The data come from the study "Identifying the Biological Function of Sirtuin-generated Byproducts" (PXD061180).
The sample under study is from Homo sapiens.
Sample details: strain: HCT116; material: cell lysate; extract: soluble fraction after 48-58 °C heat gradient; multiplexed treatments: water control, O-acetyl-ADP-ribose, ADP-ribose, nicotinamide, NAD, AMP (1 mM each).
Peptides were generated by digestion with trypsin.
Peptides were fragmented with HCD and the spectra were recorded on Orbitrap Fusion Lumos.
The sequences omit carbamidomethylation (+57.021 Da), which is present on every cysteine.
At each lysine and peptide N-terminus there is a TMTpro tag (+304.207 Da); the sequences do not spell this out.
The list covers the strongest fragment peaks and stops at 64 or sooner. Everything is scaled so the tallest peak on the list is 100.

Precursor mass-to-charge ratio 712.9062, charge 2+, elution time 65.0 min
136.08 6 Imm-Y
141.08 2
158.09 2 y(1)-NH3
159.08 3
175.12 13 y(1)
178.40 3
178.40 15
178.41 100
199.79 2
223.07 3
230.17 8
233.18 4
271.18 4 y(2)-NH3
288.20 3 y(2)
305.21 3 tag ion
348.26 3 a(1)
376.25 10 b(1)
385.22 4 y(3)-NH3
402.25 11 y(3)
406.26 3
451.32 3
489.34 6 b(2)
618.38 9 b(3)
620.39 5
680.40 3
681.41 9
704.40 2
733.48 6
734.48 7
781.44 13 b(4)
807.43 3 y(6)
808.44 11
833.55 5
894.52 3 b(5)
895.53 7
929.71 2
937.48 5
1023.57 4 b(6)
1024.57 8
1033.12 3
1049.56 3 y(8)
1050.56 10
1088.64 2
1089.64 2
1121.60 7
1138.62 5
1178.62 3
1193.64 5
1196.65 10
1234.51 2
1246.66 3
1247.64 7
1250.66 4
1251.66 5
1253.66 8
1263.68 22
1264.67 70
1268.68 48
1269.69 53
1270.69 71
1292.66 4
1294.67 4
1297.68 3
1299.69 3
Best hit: ALEYIENLR 90%
PTMs: only the fixed ones
Mass error: -1.2 ppm
Cleavages seen: 8 of 8
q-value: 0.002
From protein: Secretogranin-2 (SCG2, P13521)
Residues: 58-66
Precursor neutral mass: 1423.798 Da